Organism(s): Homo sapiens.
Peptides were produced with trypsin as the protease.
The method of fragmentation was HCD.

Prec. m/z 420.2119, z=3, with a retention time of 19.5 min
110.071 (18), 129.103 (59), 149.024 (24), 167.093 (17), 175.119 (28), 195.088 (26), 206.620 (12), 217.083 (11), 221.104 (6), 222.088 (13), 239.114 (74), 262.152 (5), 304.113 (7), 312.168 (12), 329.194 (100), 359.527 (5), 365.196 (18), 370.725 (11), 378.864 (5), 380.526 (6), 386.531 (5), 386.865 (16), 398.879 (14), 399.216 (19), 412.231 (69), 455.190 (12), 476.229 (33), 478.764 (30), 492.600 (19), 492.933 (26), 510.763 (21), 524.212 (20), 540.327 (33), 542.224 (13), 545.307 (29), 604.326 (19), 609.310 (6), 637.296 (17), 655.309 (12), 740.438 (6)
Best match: THTDSIKM[Oxidation]PGR
Match probability: 0.99
Could also be: nothing close
Chemical formula: C51H87N17O18S
Precursor mass error: +0.2 ppm
Explained intensity: 65%
Cleavages seen: 8 of 10
Source protein: Eukaryotic translation initiation factor 4E type 2 (EIF4E2, O60573)
Protein's organism: Homo sapiens
Observed mass: 1257.614 Da
Order taken from the database: T3-D4, P9-G10
Fragment assignments:
110.071	imm(H)
175.119	y_1
217.083	internal-TD
221.104	b_2-H2O
239.114	b_2
304.113	internal-TDS
312.168	a_3
329.194	y_3
386.531	y_10^3
398.879	precursor-CH4SO^3
399.216	precursor-CH4SO^3 13C
412.231	y_4-CH4SO
455.190	b_4
476.229	y_4
478.764	y_9-CH4SO^2
510.763	y_9^2
524.212	b_5-H2O
540.327	y_5-CH4SO
542.224	b_5
604.326	y_5
637.296	b_6-H2O
655.309	b_6